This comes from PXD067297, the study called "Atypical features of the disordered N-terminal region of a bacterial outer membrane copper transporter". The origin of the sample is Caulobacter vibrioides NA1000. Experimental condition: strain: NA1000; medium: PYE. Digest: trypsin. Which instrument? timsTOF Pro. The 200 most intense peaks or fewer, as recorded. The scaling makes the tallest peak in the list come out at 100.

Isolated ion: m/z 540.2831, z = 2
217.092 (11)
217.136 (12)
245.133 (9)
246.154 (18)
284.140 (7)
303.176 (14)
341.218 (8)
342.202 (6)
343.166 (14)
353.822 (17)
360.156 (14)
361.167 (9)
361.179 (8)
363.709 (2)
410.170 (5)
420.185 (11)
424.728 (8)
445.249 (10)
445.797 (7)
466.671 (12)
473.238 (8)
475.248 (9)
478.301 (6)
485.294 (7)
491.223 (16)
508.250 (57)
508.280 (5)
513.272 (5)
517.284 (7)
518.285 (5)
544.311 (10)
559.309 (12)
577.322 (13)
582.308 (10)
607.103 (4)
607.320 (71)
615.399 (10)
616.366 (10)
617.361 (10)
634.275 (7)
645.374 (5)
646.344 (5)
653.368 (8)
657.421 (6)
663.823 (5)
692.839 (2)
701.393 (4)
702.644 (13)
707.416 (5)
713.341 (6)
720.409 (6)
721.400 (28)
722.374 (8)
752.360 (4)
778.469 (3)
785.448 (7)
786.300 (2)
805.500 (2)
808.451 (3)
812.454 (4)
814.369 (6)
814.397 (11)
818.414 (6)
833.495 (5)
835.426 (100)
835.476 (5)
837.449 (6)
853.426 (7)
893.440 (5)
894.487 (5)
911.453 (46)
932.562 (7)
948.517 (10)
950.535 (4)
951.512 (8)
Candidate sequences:
1. MIDLVFDAR, 0.99
Chemical formula: C48H78N12O14S
Backbone bonds with an ion: 7 of 8
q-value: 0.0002
Protein: Pirin-like protein CC_3178 (CC_3178, P58114)
Position in protein: 1-9
Species: Caulobacter vibrioides
Assignments: 217.136 = a2+ | 245.133 = b2+ | 246.154 = y2+ | 342.202 = int(IDL) | 343.166 = y3-H2O+ | 360.156 = b3+ | 361.179 = y3+ | 445.249 = a4+ | 473.238 = b4+ | 491.223 = y4-NH3+ | 508.250 = y4+ | 607.320 = y5+ | 720.409 = y6+ | 818.414 = y7-NH3+ | 835.426 = y7+ | 948.517 = y8+